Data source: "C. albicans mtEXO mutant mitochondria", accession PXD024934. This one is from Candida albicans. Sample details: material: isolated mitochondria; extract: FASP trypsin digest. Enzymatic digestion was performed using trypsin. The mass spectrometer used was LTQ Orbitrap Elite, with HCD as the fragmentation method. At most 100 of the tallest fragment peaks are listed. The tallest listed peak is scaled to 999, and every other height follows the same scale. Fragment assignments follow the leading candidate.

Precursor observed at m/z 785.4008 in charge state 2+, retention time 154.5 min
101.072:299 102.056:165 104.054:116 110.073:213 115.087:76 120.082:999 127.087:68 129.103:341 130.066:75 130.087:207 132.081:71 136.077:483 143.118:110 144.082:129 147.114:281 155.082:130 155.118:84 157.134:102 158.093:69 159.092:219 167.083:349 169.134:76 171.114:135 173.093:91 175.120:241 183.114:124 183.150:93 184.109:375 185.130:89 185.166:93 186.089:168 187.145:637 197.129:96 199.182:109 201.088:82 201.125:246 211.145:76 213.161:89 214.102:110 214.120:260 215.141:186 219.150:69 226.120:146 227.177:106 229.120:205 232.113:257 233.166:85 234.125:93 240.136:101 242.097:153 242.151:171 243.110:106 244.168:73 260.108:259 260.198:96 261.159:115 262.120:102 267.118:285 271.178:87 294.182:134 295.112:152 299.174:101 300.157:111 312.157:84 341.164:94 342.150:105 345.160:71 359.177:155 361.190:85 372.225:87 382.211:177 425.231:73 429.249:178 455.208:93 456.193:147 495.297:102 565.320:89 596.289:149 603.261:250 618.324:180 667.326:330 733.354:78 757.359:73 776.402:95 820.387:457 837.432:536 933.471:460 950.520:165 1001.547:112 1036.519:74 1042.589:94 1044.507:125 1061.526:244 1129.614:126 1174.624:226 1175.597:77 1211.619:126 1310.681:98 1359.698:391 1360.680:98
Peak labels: [(147.114, "y1"), (294.182, "y2"), (596.289, "y5"), (667.326, "y6"), (837.432, "y8"), (950.520, "y9"), (1211.619, "y11"), (1310.681, "y12"), (260.108, "b2"), (359.177, "b3"), (129.103, "y1-H2O"), (130.087, "y1-NH3"), (242.097, "b2-H2O"), (341.164, "b3-H2O"), (342.150, "b3-NH3"), (455.208, "b4-H2O"), (456.193, "b4-NH3"), (603.261, "b5-NH3"), (101.072, "a1"), (232.113, "a2"), (776.402, "p-H2O^2+"), (242.151, "internal GIA"), (243.110, "internal AGN"), (299.174, "internal GIAG"), (345.160, "internal MVN"), (361.190, "internal VNF"), (104.054, "imm. M"), (120.082, "imm. F")]
Rank 1: QMVNFIGIAGNMFK, probability 99%
Chemical formula: C71H112N18O18S2
Precursor mass error: +1.7 ppm
Explained intensity: 35%
Cleavages seen: 8 of 13
From protein: Aspartokinase (HOM3, A0A1D8PMB8)
Location: 467-480
Organism: Candida albicans
Order not shown by the fragments: Q1-M2, N4-F5, G7-I8, G10-M12